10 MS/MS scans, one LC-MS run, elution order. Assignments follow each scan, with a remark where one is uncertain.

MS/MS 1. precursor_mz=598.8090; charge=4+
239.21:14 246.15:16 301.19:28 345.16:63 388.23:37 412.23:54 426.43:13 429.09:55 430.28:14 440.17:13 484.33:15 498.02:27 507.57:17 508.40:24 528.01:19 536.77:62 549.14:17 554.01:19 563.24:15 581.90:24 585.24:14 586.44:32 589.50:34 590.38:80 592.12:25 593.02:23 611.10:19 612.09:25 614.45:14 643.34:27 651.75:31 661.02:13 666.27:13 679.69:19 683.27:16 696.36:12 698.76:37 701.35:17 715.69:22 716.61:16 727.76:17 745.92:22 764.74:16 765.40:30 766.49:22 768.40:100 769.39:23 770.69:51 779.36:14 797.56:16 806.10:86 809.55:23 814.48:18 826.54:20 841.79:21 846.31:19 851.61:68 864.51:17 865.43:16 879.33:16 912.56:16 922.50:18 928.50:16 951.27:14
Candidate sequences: {"TGGTIHVVVNN(deam)QVGFTATPHEGR": "30%", "TGGTIHVVVN(deam)NQVGFTATPHEGR": "25%", "TGGTIHVVVNNQ(deam)VGFTATPHEGR": "25%"}
What each peak is (top candidate): 536.77 y10++, 412.23 b5-H2O, 586.44 y11++, 765.40 b8, 814.48 y15++, 864.51 b9, 764.74 y14++ or y22+++, 661.02 b13++, 666.27 b7, 696.36 y6

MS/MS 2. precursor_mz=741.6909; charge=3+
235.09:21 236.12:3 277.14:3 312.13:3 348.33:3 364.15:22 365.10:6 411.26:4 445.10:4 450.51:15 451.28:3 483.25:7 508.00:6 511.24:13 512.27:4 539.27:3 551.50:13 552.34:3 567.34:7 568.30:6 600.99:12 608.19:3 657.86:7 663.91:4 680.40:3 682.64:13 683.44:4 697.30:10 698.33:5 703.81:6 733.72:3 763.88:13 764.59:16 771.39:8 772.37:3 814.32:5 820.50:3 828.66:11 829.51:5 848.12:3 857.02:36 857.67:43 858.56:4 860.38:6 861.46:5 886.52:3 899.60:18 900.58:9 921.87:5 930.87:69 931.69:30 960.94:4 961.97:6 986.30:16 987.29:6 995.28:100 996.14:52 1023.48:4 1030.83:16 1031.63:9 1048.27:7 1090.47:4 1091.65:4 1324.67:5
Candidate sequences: {"YAEFGEYYVSN(deam)GFGVVHRK": "98%"}
Modified residues: deamidation on N11
Theoretical neutral mass: 2222.0433 Da
Intensity explained: 60%
Cleavages seen: 14 of 18
Protein's organism: Cutibacterium granulosum
What each peak is: 995.28 y17++, 930.87 y16++, 857.02 y15++, 364.15 b3, 235.09 b2, 899.60 y8, 1030.83 y18++, 450.51 y8++, 551.50 y10++, 511.24 b4, 763.88 y13++, 682.64 y12++ or b12-H2O++, 600.99 y11++, 828.66 y14++, 697.30 b6, 900.58 y8 isotope, 483.25 a4, 365.10 b3 isotope, 508.00 y9++, 860.38 b7, 1324.67 b11, 698.33 b6 isotope, 960.94 b17++, 1023.48 b8, 512.27 b4 isotope, 348.33 y6++, 539.27 y4

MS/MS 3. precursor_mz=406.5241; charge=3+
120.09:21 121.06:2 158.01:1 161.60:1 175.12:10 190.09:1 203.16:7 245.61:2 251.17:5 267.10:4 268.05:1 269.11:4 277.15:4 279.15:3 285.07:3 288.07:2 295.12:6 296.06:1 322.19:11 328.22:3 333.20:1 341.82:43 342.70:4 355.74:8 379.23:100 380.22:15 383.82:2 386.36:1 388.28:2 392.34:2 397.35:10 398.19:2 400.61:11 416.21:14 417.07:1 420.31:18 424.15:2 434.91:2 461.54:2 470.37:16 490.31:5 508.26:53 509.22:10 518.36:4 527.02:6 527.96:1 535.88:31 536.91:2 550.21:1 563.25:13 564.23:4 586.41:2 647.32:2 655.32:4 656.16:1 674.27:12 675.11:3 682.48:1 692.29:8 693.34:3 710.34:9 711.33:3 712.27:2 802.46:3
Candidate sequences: {"FMHFFEGFR": "99%"}
Modified residues: none
Theoretical neutral mass: 1216.5488 Da
Intensity explained: 71%
Cleavages seen: 8 of 8
Protein's organism: Cutibacterium granulosum
What each peak is: 379.23 y3, 508.26 y4, 535.88 y8++, 120.09 immonium F, 420.31 b6++, 470.37 y7++, 380.22 y3 isotope, 416.21 b3, 563.25 b4, 322.19 y2, 400.61 parent-H2O+++, 175.12 y1, 509.22 y4 isotope, 710.34 b5, 355.74 b5++, 692.29 b5-H2O, 251.17 a2, 655.32 y5, 564.23 b4 isotope, 328.22 y5++, 802.46 y6, 693.34 b5-H2O isotope, 279.15 b2, 711.33 b5 isotope, 388.28 a3, 656.16 y5 isotope, 417.07 b3 isotope

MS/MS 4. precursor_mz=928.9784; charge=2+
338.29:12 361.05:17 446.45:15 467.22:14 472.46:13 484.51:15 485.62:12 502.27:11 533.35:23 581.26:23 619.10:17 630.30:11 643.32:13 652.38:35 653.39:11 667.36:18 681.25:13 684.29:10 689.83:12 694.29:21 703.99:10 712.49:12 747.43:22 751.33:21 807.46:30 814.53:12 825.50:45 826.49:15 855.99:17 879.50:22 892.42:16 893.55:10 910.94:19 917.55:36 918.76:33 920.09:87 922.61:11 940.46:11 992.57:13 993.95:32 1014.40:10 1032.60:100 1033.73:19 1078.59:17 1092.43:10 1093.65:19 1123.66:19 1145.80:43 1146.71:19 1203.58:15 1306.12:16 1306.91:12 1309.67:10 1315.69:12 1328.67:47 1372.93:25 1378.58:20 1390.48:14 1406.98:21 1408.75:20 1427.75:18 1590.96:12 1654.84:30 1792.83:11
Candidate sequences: {"EHAM(ox)GGIIN(deam)GITLSGLTR": "99%"}
Modified residues: oxidation on M4 and deamidation on N9
Theoretical neutral mass: 1855.9462 Da
Intensity explained: 48%
Cleavages seen: 10 of 17
What each peak is: 1032.60 y10, 920.09 parent-H2O++, 825.50 b8, 1145.80 y11, 917.55 y9, 807.46 b8-H2O, 1654.84 a17, 1372.93 y14, 533.35 y5, 581.26 b6-H2O, 747.43 y7, 694.29 b7-H2O, 1146.71 y11 isotope, 1033.73 y10 isotope, 446.45 y4, 826.49 b8 isotope, 467.22 b4-H2O, 338.29 b3, 1315.69 y13, 1590.96 y16, 712.49 b7, 940.46 b9, 684.29 a7

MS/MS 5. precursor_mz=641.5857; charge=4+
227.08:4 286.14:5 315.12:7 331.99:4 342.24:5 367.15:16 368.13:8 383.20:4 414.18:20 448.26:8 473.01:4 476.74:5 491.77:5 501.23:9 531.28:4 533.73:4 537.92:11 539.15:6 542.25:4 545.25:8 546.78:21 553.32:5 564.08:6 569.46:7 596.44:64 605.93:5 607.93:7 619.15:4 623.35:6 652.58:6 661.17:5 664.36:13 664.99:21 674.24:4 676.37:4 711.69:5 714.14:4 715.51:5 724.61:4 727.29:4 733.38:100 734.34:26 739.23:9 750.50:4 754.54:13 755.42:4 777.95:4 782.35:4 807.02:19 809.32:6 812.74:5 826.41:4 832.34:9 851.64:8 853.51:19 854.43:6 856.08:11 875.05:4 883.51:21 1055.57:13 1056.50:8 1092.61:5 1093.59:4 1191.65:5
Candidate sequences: {"AGGEVSGPVVVGQVLSMVPESHKN(deam)GK": "70%"}
What each peak is: 414.18 b5, 853.51 b10, 664.36 y12++, 537.92 y15+++, 856.08 y16++, 501.23 b6, 315.12 b4, 607.93 y11++, 569.46 b13++, 854.43 b10 isotope, 777.95 y14++, 782.35 y7-H2O

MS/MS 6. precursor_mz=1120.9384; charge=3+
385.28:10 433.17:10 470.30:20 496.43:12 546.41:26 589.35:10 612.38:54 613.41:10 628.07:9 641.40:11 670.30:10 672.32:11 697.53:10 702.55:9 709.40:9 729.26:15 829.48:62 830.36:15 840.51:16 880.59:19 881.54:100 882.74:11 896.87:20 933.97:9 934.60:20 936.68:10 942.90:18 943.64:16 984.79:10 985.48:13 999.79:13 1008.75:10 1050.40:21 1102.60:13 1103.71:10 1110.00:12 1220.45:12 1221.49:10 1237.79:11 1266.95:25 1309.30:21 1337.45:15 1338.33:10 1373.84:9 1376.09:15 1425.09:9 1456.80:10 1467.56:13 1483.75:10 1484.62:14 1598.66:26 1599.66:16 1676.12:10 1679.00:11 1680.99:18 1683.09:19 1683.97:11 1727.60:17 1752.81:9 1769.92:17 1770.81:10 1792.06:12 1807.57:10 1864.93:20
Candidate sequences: {"RYIIAPDGVSQGQAILSGPEADIKPGN(deam)NLPLR": "50%", "RYIIAPDGVSQGQAILSGPEADIKPGNN(deam)LPLR": "30%"}
What each peak is (top candidate): 881.54 y8, 829.48 b7, 612.38 y5, 546.41 b4, 1266.95 y25++, 896.87 y17++, 1683.09 b16, 1769.92 b17, 830.36 b7 isotope, 985.48 b9, 1792.06 y17, 1679.00 y16, 1237.79 y11, 1683.97 b16 isotope, 433.17 b3, 697.53 b6-NH3, 613.41 y5 isotope, 1770.81 b17 isotope, 385.28 y3, 1456.80 b14, 709.40 y6-H2O

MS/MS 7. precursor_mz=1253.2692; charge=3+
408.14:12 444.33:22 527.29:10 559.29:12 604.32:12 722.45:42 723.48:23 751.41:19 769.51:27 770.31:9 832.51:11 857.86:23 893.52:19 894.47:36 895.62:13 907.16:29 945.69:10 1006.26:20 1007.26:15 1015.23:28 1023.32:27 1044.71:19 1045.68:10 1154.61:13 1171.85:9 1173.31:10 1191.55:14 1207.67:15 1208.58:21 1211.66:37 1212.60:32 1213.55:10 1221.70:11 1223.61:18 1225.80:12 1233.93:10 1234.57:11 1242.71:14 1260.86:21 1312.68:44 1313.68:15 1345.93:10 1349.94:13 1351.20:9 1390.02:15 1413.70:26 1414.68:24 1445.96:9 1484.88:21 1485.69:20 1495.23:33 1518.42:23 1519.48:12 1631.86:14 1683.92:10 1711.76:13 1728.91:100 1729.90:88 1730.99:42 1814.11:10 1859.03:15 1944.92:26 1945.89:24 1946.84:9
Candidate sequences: {"TLDEYFPN(deam)KVHQQIVSEPFATTGMEGN(deam)YDVVAR": "45%", "TLDEYFPNKVHQ(deam)QIVSEPFATTGMEGN(deam)YDVVAR": "20%", "TLDEYFPNKVHQQ(deam)IVSEPFATTGMEGN(deam)YDVVAR": "15%"}
What each peak is (top candidate): 1728.91 y16, 1729.90 y16 isotope, 1312.68 y12, 722.45 y6, 1211.66 y11, 894.47 y8, 1495.23 y27++, 1212.60 y11 isotope, 769.51 b6, 1944.92 y18, 1413.70 y13, 1945.89 y18 isotope, 1414.68 y13 isotope, 723.48 y6 isotope, 444.33 y4, 1484.88 y14, 1208.58 b10, 1485.69 y14 isotope, 751.41 b6-H2O, 1223.61 b21++, 1313.68 y12 isotope, 1191.55 b10-NH3, 1631.86 y15, 1154.61 y10, 895.62 y8 isotope, 559.29 y5, 604.32 b5-H2O, 1814.11 b15, 1173.31 b20++, 770.31 b6 isotope, 1171.85 b31+++

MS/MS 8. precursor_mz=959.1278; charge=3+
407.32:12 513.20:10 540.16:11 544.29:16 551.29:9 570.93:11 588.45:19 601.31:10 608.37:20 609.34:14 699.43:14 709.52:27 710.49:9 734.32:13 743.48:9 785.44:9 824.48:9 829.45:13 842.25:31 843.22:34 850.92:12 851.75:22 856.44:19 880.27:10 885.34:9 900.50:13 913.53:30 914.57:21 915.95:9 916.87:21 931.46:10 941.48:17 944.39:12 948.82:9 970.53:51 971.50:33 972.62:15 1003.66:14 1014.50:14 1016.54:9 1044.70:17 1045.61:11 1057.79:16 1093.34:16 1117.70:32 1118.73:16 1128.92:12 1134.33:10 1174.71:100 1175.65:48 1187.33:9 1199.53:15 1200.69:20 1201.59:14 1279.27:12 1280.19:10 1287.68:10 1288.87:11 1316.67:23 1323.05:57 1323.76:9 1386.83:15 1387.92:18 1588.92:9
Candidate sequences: {"VMSADDAAGLIKDGDQIGFGGFTGSGYPK via the M+1 peak": "90%"}
Modified residues: none
Theoretical neutral mass: 2873.3542 Da
Intensity explained: 60%
Cleavages seen: 16 of 28
What each peak is: 1174.71 y12, 1323.05 y27++, 970.53 y10, 1175.65 y12 isotope, 843.22 y17-H2O++, 971.50 y10 isotope, 1117.70 y11, 842.25 b17-H2O++, 913.53 y9, 709.52 y7, 914.57 y9 isotope, 608.37 y6, 856.44 y8, 1044.70 b11, 1057.79 y21++, 1118.73 y11 isotope, 1093.34 y22++, 1128.92 y23++, 407.32 y3, 1279.27 y26++, 850.92 b17++, 1045.61 b11 isotope, 1287.68 y13 or b13, 601.31 b6-H2O, 931.46 b10, 1134.33 b23++, 551.29 y5, 710.49 y7 isotope, 743.48 b8-H2O, 915.95 y18++

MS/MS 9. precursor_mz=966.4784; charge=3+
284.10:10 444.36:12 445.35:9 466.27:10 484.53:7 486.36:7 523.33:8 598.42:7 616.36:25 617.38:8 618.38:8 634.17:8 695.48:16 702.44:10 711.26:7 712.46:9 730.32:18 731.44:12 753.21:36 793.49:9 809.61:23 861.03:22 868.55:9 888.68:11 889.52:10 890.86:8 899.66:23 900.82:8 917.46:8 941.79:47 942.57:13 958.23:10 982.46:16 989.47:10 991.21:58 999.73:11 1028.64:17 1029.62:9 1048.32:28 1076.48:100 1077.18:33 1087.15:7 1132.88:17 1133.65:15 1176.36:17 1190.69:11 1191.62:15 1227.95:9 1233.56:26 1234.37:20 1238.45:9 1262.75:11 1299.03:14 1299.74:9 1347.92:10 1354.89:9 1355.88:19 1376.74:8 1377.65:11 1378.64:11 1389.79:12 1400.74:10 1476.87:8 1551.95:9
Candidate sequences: {"DSVMNSIGIVTYLN(deam)DVIGHHN(deam)GDLVGR": "95%"}
Modified residues: deamidation on N14 and deamidation on N21
Theoretical neutral mass: 2896.4025 Da
Intensity explained: 51%
Cleavages seen: 14 of 26
Protein's organism: Cutibacterium granulosum
What each peak is: 1076.48 y20++, 991.21 y18++, 941.79 y17++, 753.21 y14++, 1233.56 y23++, 616.36 y6, 809.61 y15++, 730.32 b7-NH3, 1176.36 y22++, 1132.88 y21++ or b21-H2O++, 695.48 y13++, 1299.03 y24++, 444.36 y4, 1389.79 y13, 1262.75 b12-H2O, 284.10 b3-H2O, 1227.95 b23++, 868.55 y8, 617.38 y6 isotope, 890.86 y16++, 634.17 b6, 917.46 b9, 1376.74 b13-NH3, 598.42 y6-H2O

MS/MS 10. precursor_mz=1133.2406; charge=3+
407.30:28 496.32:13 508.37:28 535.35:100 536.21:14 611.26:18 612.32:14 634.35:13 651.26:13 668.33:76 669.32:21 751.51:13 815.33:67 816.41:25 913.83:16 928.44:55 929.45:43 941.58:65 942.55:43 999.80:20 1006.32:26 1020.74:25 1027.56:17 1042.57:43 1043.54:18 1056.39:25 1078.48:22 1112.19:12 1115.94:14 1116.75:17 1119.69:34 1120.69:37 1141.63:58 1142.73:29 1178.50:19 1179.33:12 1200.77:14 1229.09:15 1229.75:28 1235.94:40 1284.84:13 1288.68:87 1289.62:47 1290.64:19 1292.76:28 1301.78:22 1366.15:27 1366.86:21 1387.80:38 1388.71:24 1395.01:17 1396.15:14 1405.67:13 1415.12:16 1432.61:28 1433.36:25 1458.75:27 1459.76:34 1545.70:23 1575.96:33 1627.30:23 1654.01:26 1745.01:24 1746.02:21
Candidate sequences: {"KDAGYPPLVTPSSQIVGTQAVFNVLM(ox)GN(deam)GEYK": "85%"}
Modified residues: oxidation on M26 and deamidation on N28
Theoretical neutral mass: 3396.6912 Da
Intensity explained: 61%
Cleavages seen: 14 of 31
Protein's organism: Cutibacterium granulosum
What each peak is: 535.35 b5, 1288.68 y11, 668.33 y6, 815.33 y7, 941.58 b9, 1141.63 y10, 928.44 y8, 1289.62 y11 isotope, 1042.57 b10, 942.55 b9 isotope, 1235.94 b24++, 1387.80 y12, 1142.73 y10 isotope, 1432.61 y27++, 1366.15 b26++, 1458.75 y13, 1654.01 b16, 1006.32 b20++, 816.41 y7 isotope, 1745.01 y16, 1388.71 y12 isotope, 1746.02 y16 isotope, 669.32 y6 isotope, 1178.50 y22++, 611.26 y5, 1043.54 b10 isotope, 1027.56 y9, 1229.09 y23++, 536.21 b5 isotope, 496.32 y4, 651.26 y6-NH3

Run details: Source species: Cutibacterium granulosum DSM 20700. Proteolysis: trypsin. Spectra were recorded on Orbitrap Fusion Lumos using CID fragmentation. Fragment m/z values are accurate only to about 0.5.